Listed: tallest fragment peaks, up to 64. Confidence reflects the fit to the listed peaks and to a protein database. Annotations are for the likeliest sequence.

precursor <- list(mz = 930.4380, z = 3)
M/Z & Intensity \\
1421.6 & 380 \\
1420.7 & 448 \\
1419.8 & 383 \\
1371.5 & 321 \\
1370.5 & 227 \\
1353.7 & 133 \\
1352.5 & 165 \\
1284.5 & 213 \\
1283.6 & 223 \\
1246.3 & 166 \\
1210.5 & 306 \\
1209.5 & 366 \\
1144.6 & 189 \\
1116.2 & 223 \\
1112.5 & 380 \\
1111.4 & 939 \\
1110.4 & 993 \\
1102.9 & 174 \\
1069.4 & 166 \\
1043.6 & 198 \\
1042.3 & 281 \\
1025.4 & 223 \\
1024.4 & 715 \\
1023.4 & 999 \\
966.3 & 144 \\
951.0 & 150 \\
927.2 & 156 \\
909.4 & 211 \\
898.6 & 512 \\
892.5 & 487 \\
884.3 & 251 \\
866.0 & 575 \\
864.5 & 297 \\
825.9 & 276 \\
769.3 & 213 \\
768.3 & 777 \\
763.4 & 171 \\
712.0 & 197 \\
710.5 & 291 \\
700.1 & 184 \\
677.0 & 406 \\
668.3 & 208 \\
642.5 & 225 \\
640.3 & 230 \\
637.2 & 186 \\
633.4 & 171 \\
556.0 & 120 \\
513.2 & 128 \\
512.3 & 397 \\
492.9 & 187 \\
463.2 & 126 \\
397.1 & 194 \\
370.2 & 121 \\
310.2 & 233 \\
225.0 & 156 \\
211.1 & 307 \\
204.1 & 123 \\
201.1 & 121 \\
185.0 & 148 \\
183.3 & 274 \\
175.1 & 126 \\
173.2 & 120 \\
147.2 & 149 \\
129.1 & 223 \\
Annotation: y2 204.1, y5 463.2, y7 637.2, y11 1023.4, y12 1110.4, y13 1209.5, y15 1419.8, y15²⁺ 710.5, b2 225.0, b7 640.3, b10²⁺ 492.9, b13²⁺ 642.5, b14 1370.5, b18²⁺ 884.3, y1-H2O 129.1, y10-NH3 909.4, b10-H2O 966.3, b14-H2O 1352.5, b14-H2O²⁺ 677.0, y8 or b8 768.3, b13 or y27²⁺ 1283.6, y11 M+1 1024.4, y13 M+1 1210.5, b14-H2O M+1 1353.7
Putative IDs: {"SHSTGGLQDTGNQSPLVSPSAMSSSATGK": "90%"}
Modifications: none | Formula: C112H185N35O46S | Theoretical neutral mass: 2788.2934 Da | Matched intensity: 44% | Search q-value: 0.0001 | Protein's organism: Mus musculus

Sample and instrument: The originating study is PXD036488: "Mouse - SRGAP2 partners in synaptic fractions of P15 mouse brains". Taxon: Mus musculus. Sample conditions: strain: Swiss; material: brain synaptic membrane fraction; time: postnatal day 15; extract: co-immunoprecipitation, on-bead tryptic digest. Protease for the digest: trypsin. Fragmentation: HCD; instrument: Orbitrap Fusion. Low-resolution MS/MS; allow 0.5 m/z on fragment masses.